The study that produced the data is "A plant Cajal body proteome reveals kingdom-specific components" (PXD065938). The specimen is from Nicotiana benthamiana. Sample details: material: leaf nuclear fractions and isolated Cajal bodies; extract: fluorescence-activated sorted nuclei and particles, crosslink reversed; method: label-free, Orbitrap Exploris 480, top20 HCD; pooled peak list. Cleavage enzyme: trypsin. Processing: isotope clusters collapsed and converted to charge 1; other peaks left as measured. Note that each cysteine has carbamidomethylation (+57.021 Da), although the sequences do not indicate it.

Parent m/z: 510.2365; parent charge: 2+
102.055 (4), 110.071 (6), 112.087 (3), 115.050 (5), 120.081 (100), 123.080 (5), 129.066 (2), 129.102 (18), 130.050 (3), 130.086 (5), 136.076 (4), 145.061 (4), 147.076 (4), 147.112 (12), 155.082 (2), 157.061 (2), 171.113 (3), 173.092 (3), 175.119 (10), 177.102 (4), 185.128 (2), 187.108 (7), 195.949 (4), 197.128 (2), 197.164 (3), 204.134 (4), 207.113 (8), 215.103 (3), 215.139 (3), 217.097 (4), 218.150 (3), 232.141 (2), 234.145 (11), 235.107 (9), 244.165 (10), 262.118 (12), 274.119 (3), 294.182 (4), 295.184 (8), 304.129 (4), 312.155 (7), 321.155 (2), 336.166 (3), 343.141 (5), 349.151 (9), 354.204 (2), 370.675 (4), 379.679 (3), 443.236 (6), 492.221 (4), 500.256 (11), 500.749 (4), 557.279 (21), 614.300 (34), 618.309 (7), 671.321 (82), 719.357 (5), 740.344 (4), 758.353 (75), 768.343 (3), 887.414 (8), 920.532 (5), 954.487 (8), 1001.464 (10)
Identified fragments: y1 (175.119), y5 (443.236), y6 (500.256), y7 (557.279), y8 (614.300), y9 (671.321), y9^2 (336.166), y10 (758.353), y10^2 (379.679), b2 (115.050), b3 (262.118), b4 (349.151), y10-18 (740.344), y10-18^2 (370.675), y11-18 (887.414), a4 (321.155), int. SG (145.061), int. GP (155.082), int. FS-28 (207.113), int. FS-18 (217.097), int. FS (235.107), immonium R-17 (112.087), immonium F (120.081)
Sequence: GGFSGGGGGGGPR
Estimated probability: 99%
PTMs: none | Error: +0.4 ppm | Matched intensity: 67% | From protein: Uncharacterized protein LOC107768853 (LOC107768853, A0AC58TC35) | Position in protein: 40-52 | Neutral mass: 1018.458 Da | Order taken from the database: G9-P12